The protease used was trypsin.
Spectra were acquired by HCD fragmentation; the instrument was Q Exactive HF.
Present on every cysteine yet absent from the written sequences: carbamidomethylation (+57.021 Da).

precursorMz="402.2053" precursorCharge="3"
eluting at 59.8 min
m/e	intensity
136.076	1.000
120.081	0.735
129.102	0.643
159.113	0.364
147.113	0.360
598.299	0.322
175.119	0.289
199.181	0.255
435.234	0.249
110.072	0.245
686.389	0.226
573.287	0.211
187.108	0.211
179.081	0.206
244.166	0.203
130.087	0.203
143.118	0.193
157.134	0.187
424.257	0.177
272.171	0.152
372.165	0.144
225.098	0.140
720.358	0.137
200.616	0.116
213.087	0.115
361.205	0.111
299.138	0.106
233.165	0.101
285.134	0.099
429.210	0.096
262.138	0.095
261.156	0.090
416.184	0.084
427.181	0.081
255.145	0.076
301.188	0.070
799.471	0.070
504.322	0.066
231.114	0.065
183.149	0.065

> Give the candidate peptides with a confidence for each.
1. IFSHFPDVDK (near certain, 99%)

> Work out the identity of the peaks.
H immonium = 110.072 | F immonium = 120.081 | y1-H2O+ = 129.102 | y1-NH3+ = 130.087 | y1+ = 147.113 | a2+ = 233.165 | b2+ = 261.156 | y2+ = 262.138 | y3+ = 361.205 | int. FSH = 372.165 | int. PDVD = 427.181 | y7++ = 429.210 | y5+ = 573.287 | y6+ = 720.358

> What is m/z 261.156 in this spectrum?
For m/z 261.156, the assignment is b2+: the first 2 residues (IF), charge 1+.